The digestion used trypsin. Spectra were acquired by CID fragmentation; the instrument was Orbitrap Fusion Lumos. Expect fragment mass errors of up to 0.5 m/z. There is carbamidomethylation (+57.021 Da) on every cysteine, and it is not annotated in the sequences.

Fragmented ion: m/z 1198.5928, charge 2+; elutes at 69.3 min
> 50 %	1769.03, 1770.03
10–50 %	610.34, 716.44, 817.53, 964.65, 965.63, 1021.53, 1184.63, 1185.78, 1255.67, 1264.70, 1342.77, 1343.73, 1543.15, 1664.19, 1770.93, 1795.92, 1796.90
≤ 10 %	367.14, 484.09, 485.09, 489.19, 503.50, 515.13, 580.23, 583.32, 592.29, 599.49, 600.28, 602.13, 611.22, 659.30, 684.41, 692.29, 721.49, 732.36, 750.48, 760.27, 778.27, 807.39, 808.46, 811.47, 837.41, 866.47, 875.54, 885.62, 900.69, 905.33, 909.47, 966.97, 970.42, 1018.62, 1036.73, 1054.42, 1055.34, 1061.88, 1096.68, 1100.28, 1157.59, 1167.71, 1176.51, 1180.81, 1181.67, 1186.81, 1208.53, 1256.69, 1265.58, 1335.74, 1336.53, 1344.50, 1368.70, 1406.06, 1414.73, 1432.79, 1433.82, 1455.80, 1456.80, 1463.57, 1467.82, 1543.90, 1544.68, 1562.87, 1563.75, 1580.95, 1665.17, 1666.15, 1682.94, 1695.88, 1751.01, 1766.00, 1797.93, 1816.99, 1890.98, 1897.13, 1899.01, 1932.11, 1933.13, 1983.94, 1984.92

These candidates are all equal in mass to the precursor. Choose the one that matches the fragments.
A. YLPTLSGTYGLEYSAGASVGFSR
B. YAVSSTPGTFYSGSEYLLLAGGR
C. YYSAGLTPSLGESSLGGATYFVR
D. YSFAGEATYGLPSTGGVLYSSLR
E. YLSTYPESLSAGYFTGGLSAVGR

Candidate E.

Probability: 0.99
Ions assigned:
- y18, 1769.03
- y8, 716.44
- y13, 1255.67
- y10, 964.65
- y12, 1184.63
- y14, 1342.77
- y12 M+1, 1185.78
- y14 M+1, 1343.73
- b5-18, 610.34
- y9, 817.53
- y10 M+1, 965.63
- y13 M+1, 1256.69
- y19^2+, 966.97
- a5, 600.28
- b5-18 M+1, 611.22
- y15, 1455.80
- b13, 1432.79
- b13 M+1, 1433.82
- y19, 1932.11
- b13-18, 1414.73
- y12-17, 1167.71
- y19 M+1, 1933.13
- y15 M+1, 1456.80
- y18-18, 1751.01